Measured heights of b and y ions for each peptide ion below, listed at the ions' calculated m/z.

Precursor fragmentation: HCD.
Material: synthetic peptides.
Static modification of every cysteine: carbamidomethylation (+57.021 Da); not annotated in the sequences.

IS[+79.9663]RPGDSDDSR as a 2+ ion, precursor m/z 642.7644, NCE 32
175.12 4 y1
262.15 100 y2
377.18 15 y3
424.67 2 y8^2+
502.72 3 y9^2+
579.24 22 y5
751.29 1 y7
848.34 27 y8

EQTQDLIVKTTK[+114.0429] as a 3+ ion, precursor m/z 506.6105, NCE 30
131.08 4 y1^2+
258.11 23 b2
261.16 31 y1
362.20 16 y2
402.25 14 y6^2+
463.25 24 y3
591.35 50 y4
602.24 18 b5
629.34 10 b11^2+
630.86 5 y10^2+
690.41 100 y5
715.33 18 b6
803.50 53 y6
916.58 14 y7
1031.61 26 y8

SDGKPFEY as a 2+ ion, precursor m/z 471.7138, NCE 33
182.08 100 y1
203.07 34 b2
260.09 2 b3
311.12 6 y2
388.18 3 b4
458.19 4 y3
485.24 3 b5
555.24 50 y4
632.30 13 b6
683.34 4 y5
740.36 27 y6
855.39 8 y7

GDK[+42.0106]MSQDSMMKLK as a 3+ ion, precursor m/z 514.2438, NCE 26
147.11 7 y1
173.06 13 b2
260.20 8 y2
325.69 4 y5^2+
343.16 52 b3
369.21 15 y6^2+
388.29 5 y3
426.72 6 y7^2+
474.20 9 b4
490.75 9 y8^2+
519.33 19 y4
534.26 77 y9^2+
561.23 5 b5
599.79 100 y10^2+
650.37 17 y5
684.84 64 y11^2+
689.29 2 b6
737.40 18 y6
742.35 1 y12^2+
804.32 3 b7
852.43 30 y7
980.49 4 y8
1022.39 1 b9
1067.52 9 y9

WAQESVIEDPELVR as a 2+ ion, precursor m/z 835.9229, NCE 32
175.12 7 y1
258.12 6 b2
274.19 2 y2
386.18 11 b3
387.27 5 y3
515.22 5 b4
602.26 2 b5
613.37 100 y5
701.33 2 b6
728.39 12 y6
857.44 20 y7
970.52 34 y8
1069.59 13 y9
1156.62 23 y10
1285.66 14 y11
1413.72 4 y12
1484.76 3 y13

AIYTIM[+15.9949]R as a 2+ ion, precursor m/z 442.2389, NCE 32
175.12 23 y1
185.13 49 b2
322.15 11 y2
350.18 6 y5^2+
435.24 37 y3
536.29 71 y4
699.35 100 y5